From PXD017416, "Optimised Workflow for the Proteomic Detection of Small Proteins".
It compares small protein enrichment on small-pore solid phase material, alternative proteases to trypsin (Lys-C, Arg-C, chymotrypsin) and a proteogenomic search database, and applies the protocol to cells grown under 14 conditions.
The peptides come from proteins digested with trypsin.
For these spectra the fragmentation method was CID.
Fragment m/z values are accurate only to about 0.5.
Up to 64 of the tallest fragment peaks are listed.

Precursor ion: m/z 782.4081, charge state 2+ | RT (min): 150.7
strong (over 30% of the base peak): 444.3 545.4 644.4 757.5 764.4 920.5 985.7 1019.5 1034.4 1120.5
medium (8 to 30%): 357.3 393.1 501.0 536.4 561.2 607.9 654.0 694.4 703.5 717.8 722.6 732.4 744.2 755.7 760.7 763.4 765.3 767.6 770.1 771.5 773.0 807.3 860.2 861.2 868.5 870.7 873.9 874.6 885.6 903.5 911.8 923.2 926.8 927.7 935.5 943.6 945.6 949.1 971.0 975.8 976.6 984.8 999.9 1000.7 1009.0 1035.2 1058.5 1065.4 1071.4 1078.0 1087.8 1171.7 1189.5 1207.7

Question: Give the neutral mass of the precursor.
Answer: (m/z − 1.00728) × 2 = 1562.802 Da.

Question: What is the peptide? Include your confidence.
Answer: (+43.01)-DFSWDIIVTSPLK, 90%

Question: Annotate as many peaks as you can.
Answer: b9 = 1120.5; y4 = 444.3; b7 = 920.5; y6 = 644.4; b8 = 1019.5; y9 = 985.7; y5 = 545.4; y7 = 757.5; b6 = 807.3; b5 or y12-H2O^2 = 694.4; y8 = 870.7; y3 = 357.3; y12^2 = 703.5; y10 = 1171.7; b3 = 393.1; b10 = 1207.7; b4-H2O = 561.2

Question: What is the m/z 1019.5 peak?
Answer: Ion b8 is the peak at m/z 1019.5: the first 8 residues (DFSWDIIV), charge 1+.

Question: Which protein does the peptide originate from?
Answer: Uncharacterized phosphatase PhoE (phoE, O07617), residues 45 to 57.

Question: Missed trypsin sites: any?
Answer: None present.